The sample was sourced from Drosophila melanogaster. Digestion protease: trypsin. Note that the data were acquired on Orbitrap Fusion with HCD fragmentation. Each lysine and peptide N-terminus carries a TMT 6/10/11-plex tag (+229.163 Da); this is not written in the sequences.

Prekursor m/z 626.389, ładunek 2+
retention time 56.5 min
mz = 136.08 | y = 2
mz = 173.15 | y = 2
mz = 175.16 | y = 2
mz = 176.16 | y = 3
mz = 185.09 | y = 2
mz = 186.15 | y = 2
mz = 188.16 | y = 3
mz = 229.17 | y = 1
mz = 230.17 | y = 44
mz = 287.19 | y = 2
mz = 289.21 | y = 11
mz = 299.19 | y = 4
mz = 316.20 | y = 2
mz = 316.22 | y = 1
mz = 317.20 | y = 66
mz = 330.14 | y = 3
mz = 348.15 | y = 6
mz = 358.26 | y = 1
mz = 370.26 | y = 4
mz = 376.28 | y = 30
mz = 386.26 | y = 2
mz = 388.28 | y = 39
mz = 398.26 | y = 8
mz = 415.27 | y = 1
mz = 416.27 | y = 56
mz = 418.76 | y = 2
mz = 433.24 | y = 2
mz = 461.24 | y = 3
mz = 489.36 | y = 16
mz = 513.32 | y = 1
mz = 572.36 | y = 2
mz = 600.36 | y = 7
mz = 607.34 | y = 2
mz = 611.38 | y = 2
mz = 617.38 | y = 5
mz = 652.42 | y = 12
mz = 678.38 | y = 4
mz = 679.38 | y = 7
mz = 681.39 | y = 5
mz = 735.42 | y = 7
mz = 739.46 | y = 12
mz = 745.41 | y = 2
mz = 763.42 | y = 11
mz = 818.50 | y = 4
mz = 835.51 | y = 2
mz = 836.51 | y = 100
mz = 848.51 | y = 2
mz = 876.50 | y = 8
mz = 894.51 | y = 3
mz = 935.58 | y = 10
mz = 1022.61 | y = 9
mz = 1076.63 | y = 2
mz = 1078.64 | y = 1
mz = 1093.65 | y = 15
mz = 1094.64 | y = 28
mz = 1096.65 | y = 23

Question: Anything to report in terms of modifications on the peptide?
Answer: No, none to report.

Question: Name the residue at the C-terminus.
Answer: Lysine [K].

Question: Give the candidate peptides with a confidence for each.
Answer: SVPSYLK (prob. 0.99)

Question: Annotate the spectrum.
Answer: Y immonium (136.08) | internal-PS (185.09) | intact tag (230.17) | a1 (289.21) | b1 (317.20) | internal-PSY-18 (330.14) | internal-PSY (348.15) | y1-18 (358.26) | y1 (376.28) | a2 (388.28) | b2-18 (398.26) | b2 (416.27) | y5^2 (418.76) | internal-PSYL (461.24) | y2 (489.36) | b3 (513.32) | a4 (572.36) | b4 (600.36) | parent-18^2 (617.38) | y3 (652.42) | a5 (735.42) | y4 (739.46) | b5-18 (745.41) | b5 (763.42) | y5-18 (818.50) | y5 (836.51) | a6 (848.51) | b6 (876.50) | y6 (935.58)

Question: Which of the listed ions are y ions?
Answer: y1, y2, y3, y4, y5 and y6.

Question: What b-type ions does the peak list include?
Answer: b1, b2, b3, b4, b5 and b6.

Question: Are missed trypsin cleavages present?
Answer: Missed sites: 0.